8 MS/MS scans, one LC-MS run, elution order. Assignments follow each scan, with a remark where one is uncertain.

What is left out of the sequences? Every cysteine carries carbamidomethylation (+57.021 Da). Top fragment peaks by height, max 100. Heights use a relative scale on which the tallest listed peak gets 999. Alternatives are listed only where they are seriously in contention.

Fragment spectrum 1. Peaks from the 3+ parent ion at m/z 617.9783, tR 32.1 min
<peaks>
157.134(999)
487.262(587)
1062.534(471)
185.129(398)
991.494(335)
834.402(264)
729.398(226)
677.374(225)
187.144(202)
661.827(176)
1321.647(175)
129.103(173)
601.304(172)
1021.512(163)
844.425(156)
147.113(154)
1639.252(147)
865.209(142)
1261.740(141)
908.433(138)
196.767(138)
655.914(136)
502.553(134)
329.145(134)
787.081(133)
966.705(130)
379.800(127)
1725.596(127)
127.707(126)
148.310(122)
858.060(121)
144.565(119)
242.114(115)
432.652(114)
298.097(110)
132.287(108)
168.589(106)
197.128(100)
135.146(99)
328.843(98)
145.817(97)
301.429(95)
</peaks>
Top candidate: ALSSTASTAAFDKNPQSR (90%)
Calculated monoisotopic mass: 1850.9123 Da | Precursor mass error: +0.4 ppm | From protein: Selenocysteine-specific elongation factor (eefsec, A0A8C4F7U8) | Measured neutral mass: 1850.913 Da
Interpreted peaks: 157.134 is a(2)+, 185.129 is b(2)+, 487.262 is y(4)+, 601.304 is y(5)+, 729.398 is y(6)+, 834.402 is y(16)++, 844.425 is y(7)+, 991.494 is y(8)+, 1062.534 is y(9)+, 1321.647 is y(12)+

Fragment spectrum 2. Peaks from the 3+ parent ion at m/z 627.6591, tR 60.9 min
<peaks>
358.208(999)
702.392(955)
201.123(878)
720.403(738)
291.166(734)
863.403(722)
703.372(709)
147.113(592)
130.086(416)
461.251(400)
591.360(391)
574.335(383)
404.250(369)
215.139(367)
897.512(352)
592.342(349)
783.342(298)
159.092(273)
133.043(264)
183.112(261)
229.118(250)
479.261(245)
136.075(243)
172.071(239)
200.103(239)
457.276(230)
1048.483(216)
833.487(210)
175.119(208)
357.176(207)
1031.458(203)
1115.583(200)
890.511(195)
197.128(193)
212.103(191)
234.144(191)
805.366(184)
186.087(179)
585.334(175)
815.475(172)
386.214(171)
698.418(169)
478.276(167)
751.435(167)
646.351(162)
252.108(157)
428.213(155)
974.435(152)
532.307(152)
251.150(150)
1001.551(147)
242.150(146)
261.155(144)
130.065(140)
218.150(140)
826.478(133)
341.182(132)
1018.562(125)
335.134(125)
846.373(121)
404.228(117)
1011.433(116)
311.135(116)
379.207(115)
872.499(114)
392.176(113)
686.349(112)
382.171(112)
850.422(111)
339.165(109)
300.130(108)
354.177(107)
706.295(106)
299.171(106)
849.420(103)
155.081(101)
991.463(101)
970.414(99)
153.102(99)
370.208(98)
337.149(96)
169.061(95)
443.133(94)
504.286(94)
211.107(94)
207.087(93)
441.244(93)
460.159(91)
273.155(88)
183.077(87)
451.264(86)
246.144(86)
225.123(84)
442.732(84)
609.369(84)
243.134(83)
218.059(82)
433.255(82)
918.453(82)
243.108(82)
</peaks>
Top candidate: EIVHLQIGQCGNQIGSK (99%)
Calculated monoisotopic mass: 1879.9574 Da | Precursor mass error: -1.0 ppm | From protein: Tubulin beta chain (TUB, E6ZF69) | Measured neutral mass: 1879.955 Da
Interpreted peaks: 130.086 is y(1)-NH3+, 133.043 is imm C(cam), 147.113 is y(1)+, 172.071 is GN internal, 186.087 is GQ internal, 215.139 is a(2)+, 218.059 is CG internal, 225.123 is b(2)-H2O+, 234.144 is y(2)+, 242.150 is LQ internal, 243.108 is NQ internal, 243.134 is b(2)+, 251.150 is HL internal, 273.155 is y(3)-H2O+, 291.166 is y(3)+, 299.171 is QIG internal, 300.130 is GNQ internal, 379.207 is HLQ internal, 404.250 is y(4)+, 451.264 is a(4)+, 460.159 is QCGN internal, 461.251 is b(4)-H2O+, 478.276 is VHLQ internal, 479.261 is b(4)+, 532.307 is y(5)+, 574.335 is b(5)-H2O+, 592.342 is b(5)+, 646.351 is y(6)+, 686.349 is y(7)-NH3+, 702.392 is b(6)-H2O+, 703.372 is y(7)+, 720.403 is b(6)+, 815.475 is b(7)-H2O+, 833.487 is b(7)+, 846.373 is y(8)-NH3+, 863.403 is y(8)+, 872.499 is b(8)-H2O+, 890.511 is b(8)+, 974.435 is y(9)-NH3+, 991.463 is y(9)+, 1018.562 is b(9)+, 1031.458 is y(10)-NH3+, 1048.483 is y(10)+
Further peaks fit a co-eluting peptide: DLQAQIQVPNK (2+), giving 229.118 is b(2)+, 261.155 is y(2)+, 357.176 is b(3)+, 358.208 is y(3)+, 428.213 is b(4)+, 457.276 is y(4)+, 585.334 is y(5)+, 698.418 is y(6)+, 826.478 is y(7)+, 897.512 is y(8)+

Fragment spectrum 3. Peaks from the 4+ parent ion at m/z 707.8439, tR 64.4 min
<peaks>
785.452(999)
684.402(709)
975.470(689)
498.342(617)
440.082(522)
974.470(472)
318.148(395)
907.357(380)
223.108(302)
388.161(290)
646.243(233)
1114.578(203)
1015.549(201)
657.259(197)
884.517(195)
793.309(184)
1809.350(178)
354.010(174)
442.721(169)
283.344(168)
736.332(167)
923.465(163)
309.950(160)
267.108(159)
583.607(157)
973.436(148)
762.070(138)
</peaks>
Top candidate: SYHEEFNPPKEPMKDDVTGEPLIR (90%)
Calculated monoisotopic mass: 2827.3487 Da | Precursor mass error: -0.8 ppm | From protein: Adenylate kinase 2, mitochondrial (AK2, A0A8C4GWE1) | Measured neutral mass: 2827.346 Da
Interpreted peaks: 223.108 is a(2)+, 267.108 is HE internal, 388.161 is b(3)+, 498.342 is y(4)+, 646.243 is b(5)+, 684.402 is y(6)+, 785.452 is y(7)+, 793.309 is b(6)+, 884.517 is y(8)+, 907.357 is b(7)+, 1114.578 is y(10)+

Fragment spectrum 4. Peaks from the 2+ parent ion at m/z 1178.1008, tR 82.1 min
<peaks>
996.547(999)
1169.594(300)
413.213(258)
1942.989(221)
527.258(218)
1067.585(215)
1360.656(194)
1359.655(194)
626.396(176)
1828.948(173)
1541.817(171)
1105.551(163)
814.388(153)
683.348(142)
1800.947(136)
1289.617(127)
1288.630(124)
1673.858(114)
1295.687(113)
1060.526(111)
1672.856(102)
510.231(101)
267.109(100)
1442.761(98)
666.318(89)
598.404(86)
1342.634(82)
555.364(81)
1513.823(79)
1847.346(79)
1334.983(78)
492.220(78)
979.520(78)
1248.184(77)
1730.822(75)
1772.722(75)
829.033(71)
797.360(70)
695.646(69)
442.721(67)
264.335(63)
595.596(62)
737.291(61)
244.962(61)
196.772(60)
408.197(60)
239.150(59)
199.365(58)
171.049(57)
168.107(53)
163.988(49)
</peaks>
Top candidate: RVVISAPSADAPMFVMGVNHEK (90%)
Calculated monoisotopic mass: 2354.1875 Da | Precursor mass error: -0.2 ppm | Measured neutral mass: 2354.187 Da
Interpreted peaks: 239.150 is b(2)-NH3+, 267.109 is HE internal, 408.197 is GVNH internal, 413.213 is y(3)+, 510.231 is y(4)-NH3+, 527.258 is y(4)+, 555.364 is b(5)+, 598.404 is a(6)+, 626.396 is b(6)+, 666.318 is y(6)-NH3+, 683.348 is y(6)+, 797.360 is y(7)-NH3+, 814.388 is y(7)+, 979.520 is b(10)-NH3+, 996.547 is b(10)+, 1060.526 is y(9)+, 1067.585 is b(11)+, 1169.594 is parent-NH3++, 1288.630 is y(11)+, 1295.687 is b(13)+, 1342.634 is y(12)-NH3+, 1359.655 is y(12)+, 1360.656 is y(12)+ iso1, 1442.761 is b(14)+, 1513.823 is a(15)+, 1541.817 is b(15)+, 1672.856 is b(16)+, 1673.858 is b(16)+ iso1, 1800.947 is a(18)+, 1828.948 is b(18)+, 1942.989 is b(19)+

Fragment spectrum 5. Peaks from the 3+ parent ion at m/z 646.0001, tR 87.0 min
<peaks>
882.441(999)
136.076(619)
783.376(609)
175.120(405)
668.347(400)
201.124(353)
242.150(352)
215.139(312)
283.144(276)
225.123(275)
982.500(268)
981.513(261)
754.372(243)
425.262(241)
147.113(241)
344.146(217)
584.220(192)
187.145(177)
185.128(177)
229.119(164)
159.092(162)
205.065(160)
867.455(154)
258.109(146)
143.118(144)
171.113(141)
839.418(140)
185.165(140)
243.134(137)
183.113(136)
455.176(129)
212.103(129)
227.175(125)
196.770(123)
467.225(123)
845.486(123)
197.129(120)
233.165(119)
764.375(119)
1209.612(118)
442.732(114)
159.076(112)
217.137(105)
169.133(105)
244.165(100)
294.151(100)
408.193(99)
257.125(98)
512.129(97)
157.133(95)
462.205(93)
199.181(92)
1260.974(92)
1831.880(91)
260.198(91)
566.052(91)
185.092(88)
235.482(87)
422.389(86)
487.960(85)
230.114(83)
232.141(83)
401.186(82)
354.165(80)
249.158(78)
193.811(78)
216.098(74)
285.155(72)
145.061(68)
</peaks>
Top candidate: LQQELDDLVVDQDHLR (98%)
Calculated monoisotopic mass: 1934.9698 Da | Precursor mass error: +4.5 ppm | Measured neutral mass: 1934.978 Da
Interpreted peaks: 175.120 is y(1)+, 225.123 is b(2)-NH3+, 242.150 is b(2)+, 344.146 is LDD internal, 425.262 is y(3)+, 668.347 is y(5)+, 783.376 is y(6)+, 882.441 is y(7)+, 981.513 is y(8)+, 1209.612 is y(10)+

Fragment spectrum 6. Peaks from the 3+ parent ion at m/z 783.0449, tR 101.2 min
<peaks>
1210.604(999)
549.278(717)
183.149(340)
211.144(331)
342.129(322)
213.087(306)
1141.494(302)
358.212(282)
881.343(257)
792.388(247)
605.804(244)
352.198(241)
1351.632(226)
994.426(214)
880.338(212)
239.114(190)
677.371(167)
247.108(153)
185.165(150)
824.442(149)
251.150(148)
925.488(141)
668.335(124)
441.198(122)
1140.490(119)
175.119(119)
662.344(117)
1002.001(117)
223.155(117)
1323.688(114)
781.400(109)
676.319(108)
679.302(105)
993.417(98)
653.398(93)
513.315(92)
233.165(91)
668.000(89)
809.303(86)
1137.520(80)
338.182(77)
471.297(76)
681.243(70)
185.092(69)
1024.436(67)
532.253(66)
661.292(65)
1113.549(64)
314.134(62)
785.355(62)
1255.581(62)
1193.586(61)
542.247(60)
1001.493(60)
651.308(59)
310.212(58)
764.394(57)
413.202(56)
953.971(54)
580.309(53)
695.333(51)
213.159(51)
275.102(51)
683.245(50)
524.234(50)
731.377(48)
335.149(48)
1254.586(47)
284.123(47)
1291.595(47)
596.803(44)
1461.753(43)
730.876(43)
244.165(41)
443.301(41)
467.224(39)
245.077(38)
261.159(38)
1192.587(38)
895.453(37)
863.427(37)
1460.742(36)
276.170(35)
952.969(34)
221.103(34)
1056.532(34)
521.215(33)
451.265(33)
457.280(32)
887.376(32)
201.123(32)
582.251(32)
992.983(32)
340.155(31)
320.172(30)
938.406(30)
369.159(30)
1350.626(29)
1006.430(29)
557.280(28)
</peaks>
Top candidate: no confident match
Measured neutral mass: 2346.113 Da

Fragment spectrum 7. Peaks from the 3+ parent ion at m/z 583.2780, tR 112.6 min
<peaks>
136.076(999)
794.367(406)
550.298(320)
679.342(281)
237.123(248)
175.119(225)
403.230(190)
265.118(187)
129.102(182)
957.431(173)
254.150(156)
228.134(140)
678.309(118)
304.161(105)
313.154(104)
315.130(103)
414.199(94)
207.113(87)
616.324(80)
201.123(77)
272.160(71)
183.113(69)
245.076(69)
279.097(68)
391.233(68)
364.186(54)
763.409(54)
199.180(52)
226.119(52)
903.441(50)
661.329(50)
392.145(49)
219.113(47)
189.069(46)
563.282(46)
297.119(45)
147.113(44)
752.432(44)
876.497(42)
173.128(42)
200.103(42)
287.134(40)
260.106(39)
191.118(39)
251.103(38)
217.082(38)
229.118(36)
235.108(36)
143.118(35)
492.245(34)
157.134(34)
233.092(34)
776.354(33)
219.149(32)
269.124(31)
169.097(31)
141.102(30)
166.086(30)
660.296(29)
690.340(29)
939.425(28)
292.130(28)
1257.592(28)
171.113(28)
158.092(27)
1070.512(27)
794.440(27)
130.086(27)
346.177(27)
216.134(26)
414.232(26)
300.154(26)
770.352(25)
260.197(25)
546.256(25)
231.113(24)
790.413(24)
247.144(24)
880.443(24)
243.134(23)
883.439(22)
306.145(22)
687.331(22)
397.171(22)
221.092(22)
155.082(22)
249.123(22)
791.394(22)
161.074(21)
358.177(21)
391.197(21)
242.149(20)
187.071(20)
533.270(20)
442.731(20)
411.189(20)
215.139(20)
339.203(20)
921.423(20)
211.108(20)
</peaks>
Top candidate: TYVQADIYDEFVER (99%)
Calculated monoisotopic mass: 1746.8101 Da | Precursor mass error: +1.2 ppm | From protein: aldehyde dehydrogenase (NAD(+)) (LOC127367446, A0A8C4I7D7) | Measured neutral mass: 1746.812 Da
Interpreted peaks: 136.076 is imm Y, 158.092 is y(1)-NH3+, 175.119 is y(1)+, 187.071 is AD internal, 200.103 is QA internal, 201.123 is DI-CO internal, 217.082 is DE-CO internal, 219.149 is FV-CO internal, 228.134 is VQ internal, 229.118 is DI internal, 237.123 is a(2)+, 245.076 is DE internal, 247.144 is FV internal, 251.103 is YD-CO internal, 265.118 is b(2)+, 279.097 is YD internal, 287.134 is y(2)-NH3+, 300.154 is ADI internal, 304.161 is y(2)+, 315.130 is QAD internal, 346.177 is b(3)-H2O+, 364.186 is b(3)+, 391.197 is YVQ internal, 392.145 is DEF internal, 403.230 is y(3)+, 414.199 is VQAD internal, 492.245 is b(4)+, 533.270 is y(4)-NH3+, 546.256 is b(5)-NH3+, 550.298 is y(4)+, 563.282 is b(5)+, 660.296 is b(6)-H2O+, 661.329 is y(5)-H2O+, 678.309 is b(6)+, 679.342 is y(5)+, 776.354 is y(6)-H2O+, 791.394 is b(7)+, 794.367 is y(6)+, 939.425 is y(7)-H2O+, 957.431 is y(7)+, 1070.512 is y(8)+

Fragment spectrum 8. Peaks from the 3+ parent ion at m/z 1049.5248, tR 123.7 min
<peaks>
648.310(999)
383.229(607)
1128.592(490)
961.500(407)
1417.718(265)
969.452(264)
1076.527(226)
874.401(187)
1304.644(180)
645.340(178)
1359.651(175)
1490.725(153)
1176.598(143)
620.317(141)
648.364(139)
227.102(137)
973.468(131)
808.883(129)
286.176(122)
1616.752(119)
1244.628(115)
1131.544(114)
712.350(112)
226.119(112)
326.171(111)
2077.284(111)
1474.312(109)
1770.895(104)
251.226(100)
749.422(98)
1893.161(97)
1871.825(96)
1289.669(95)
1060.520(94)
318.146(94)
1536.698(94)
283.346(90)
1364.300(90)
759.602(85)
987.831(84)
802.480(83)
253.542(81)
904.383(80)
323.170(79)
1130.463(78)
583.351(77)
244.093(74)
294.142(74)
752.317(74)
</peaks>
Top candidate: RDNYVPEVSALDQELIEVDPDTKEMLK (99%)
Calculated monoisotopic mass: 3145.5489 Da | Precursor mass error: +1.2 ppm | From protein: Small ribosomal subunit protein eS17 (zgc:114188, A0A8P4KQ87) | Measured neutral mass: 3145.553 Da
Interpreted peaks: 227.102 is PE internal, 244.093 is DQ internal, 326.171 is VPE internal, 620.317 is a(5)+, 648.310 is b(5)+, 648.364 is y(5)+, 749.422 is y(6)+, 808.883 is b(14)++, 874.401 is b(7)+, 961.500 is y(8)+, 973.468 is b(8)+, 1060.520 is b(9)+, 1076.527 is y(9)+, 1131.544 is b(10)+, 1244.628 is b(11)+, 1304.644 is y(11)+, 1359.651 is b(12)+, 1417.718 is y(12)+, 1616.752 is b(14)+, 1770.895 is y(15)-NH3+

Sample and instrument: The sample was prepared from Dicentrarchus labrax. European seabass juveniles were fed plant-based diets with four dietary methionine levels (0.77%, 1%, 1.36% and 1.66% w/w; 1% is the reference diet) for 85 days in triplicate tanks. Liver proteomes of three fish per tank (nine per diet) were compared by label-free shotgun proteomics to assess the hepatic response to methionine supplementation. Conditions of this sample: material: liver; time: 85 days of feeding. For digestion, trypsin was used. Measured on Q Exactive.